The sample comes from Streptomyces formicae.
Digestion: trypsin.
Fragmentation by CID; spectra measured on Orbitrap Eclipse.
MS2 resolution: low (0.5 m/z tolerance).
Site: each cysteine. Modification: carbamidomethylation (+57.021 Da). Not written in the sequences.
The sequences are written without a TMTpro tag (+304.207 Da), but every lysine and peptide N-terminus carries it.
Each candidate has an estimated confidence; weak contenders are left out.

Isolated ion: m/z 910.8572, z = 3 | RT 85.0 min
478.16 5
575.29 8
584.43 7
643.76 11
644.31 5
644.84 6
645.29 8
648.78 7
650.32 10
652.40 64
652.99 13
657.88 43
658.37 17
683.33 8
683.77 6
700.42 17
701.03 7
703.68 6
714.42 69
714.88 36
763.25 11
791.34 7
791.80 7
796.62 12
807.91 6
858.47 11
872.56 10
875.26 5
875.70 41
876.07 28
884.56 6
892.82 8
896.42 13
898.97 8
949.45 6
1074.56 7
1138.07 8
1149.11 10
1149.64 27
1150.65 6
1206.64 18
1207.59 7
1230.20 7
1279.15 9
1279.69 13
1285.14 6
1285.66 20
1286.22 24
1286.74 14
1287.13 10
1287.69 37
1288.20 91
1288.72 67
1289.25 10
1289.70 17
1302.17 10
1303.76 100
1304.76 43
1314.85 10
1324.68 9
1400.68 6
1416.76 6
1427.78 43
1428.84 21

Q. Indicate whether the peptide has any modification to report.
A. None.

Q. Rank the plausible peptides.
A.
* EGVREPLTQLPGPQQIVQLAPR (99%)

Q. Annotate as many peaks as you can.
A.
575.29,y10^2+
584.43,y5
652.40,y12^2+
657.88,b9^2+
683.33,y6
714.42,b10^2+ or y19^3+
763.25,b11^2+
796.62,y7
858.47,b5-NH3
1074.56,b17^2+
1138.07,b18^2+
1149.11,y21^2+
1149.64,y10
1150.65,y10 iso1
1206.64,y11
1207.59,y11 iso1
1230.20,b20^2+
1279.15,b21^2+
1303.76,y12
1304.76,y12 iso1
1314.85,b9
1416.76,y13
1427.78,b10
1428.84,b10 iso1

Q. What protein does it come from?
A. Forsythia cell detaching factor protein (KY5_6874c, A0A291QJY9), residues 256 to 277.

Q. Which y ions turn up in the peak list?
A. y5, y6, y7, y10, y11, y12, y13 and y21.